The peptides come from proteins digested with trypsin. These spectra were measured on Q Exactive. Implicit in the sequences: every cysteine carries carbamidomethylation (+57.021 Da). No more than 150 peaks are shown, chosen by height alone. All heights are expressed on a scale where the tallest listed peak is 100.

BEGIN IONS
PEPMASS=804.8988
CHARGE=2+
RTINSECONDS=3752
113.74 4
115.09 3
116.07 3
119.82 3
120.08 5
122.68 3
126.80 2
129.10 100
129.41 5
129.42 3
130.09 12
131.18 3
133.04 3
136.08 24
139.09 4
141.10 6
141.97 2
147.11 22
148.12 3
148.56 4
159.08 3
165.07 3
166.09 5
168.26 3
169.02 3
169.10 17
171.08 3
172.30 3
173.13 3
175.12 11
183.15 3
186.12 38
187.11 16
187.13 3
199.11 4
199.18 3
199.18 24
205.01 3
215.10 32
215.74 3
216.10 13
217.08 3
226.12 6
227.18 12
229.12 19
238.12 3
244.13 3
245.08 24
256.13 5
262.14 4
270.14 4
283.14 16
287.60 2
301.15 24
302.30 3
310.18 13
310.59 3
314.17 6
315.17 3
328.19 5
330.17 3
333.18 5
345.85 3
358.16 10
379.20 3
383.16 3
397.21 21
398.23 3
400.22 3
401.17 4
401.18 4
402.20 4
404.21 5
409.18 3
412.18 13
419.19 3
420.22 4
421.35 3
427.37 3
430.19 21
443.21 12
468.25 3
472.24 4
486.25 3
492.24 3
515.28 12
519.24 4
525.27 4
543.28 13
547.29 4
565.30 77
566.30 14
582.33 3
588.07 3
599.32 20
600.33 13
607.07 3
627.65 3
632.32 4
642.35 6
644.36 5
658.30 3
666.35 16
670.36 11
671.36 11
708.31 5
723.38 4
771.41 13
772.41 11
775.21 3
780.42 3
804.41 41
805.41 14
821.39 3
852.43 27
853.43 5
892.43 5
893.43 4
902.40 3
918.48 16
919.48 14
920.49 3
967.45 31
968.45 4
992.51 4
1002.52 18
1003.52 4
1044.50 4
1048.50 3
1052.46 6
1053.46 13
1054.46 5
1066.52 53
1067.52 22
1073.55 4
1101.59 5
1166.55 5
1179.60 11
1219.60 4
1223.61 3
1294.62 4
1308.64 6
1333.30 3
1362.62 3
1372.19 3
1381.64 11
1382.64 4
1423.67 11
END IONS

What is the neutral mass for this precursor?
From (m/z − 1.00728) × 2 we get 1607.783 Da.

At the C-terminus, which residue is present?
That is lysine (K).

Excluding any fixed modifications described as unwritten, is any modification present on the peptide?
No.

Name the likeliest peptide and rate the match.
GKDEIVDWTPASYK (confidence 0.99)

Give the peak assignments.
{"129.10": "y1-H2O", "130.09": "y1-NH3", "136.08": "Imm-Y", "147.11": "y1", "148.12": "y1 iso1", "159.08": "internal-AS", "169.10": "b2-NH3", "186.12": "b2", "187.11": "internal-VD-CO", "187.13": "b2 iso1", "199.11": "internal-TP", "215.10": "internal-VD", "217.08": "internal-DE-CO", "238.12": "internal-PAS-H2O", "244.13": "internal-KD", "245.08": "internal-DE", "256.13": "internal-PAS", "270.14": "internal-TPA", "283.14": "b3-H2O", "301.15": "b3", "310.18": "y2", "328.19": "internal-IVD", "358.16": "internal-DEI", "379.20": "y3-H2O", "397.21": "y3", "401.18": "internal-VDW", "402.20": "a4", "412.18": "b4-H2O", "419.19": "internal-PASY", "430.19": "b4", "468.25": "y4", "486.25": "internal-KDEI", "515.28": "a5", "525.27": "b5-H2O", "543.28": "b5", "547.29": "y5-H2O", "565.30": "y5", "566.30": "y5 iso1", "642.35": "b6", "666.35": "y6", "852.43": "y7", "853.43": "y7 iso1", "967.45": "y8", "968.45": "y8 iso1", "1044.50": "b9", "1048.50": "y9-H2O", "1066.52": "y9", "1067.52": "y9 iso1", "1179.60": "y10", "1308.64": "y11", "1423.67": "y12"}

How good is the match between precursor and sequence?
Calculated m/z: 804.8988; error: -0.1 ppm.

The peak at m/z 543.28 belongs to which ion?
That peak, m/z 543.28, is b5: the first 5 residues (GKDEI), charge 1+.

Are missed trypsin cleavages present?
1, on the C-terminal side of K2.